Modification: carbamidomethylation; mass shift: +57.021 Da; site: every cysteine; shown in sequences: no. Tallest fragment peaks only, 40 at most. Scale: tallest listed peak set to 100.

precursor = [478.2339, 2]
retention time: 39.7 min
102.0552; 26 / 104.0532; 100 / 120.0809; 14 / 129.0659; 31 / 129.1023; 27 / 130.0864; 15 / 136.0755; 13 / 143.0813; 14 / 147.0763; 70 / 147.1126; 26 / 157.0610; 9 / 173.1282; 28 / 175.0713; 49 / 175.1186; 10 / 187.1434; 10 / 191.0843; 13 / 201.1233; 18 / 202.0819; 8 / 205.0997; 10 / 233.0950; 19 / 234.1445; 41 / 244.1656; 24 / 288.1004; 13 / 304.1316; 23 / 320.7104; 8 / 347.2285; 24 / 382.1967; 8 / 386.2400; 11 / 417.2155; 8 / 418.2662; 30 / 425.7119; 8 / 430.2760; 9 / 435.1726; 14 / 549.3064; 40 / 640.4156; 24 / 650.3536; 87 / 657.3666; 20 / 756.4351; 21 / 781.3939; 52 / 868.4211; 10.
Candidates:
1. SSMTMALSK [confident, 99%]
Molecular formula: C38H70N10O14S2
Calculated mass: 954.4514 Da
Mass error: +1.9 ppm
Bonds covered: 8 of 8
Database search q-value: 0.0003
Measured neutral mass: 954.453 Da
Explained peaks: y1+ (147.1126); y2+ (234.1445); y3+ (347.2285); y4+ (418.2662); y5+ (549.3064); y6+ (650.3536); y7+ (781.3939); y8+ (868.4211); b2+ (175.0713); y1-H2O+ (129.1023); y1-NH3+ (130.0864); y4-NH3++ (201.1233); y7-H2O++ (382.1967); y8-H2O++ (425.7119); b2-H2O+ (157.0610); b3-H2O+ (288.1004); a2+ (147.0763); internal-MT-CO (205.0997); internal-MT (233.0950); internal-TMA (304.1316); internal-TMAL (417.2155); internal-MTMA (435.1726); immonium M (104.0532)

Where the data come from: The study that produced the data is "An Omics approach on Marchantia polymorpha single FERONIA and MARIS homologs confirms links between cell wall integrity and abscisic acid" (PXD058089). Organism(s): Marchantia polymorpha. Sample conditions: run type: fraction series; material: thallus with rhizoids; pooled conditions: Tak-1, Tak-2, Mpfer-1, Mpmri-1; extract: strong cation exchange fractionation; fraction: SCX fraction 5. The digestion used trypsin. Instrument: Q Exactive Plus, HCD.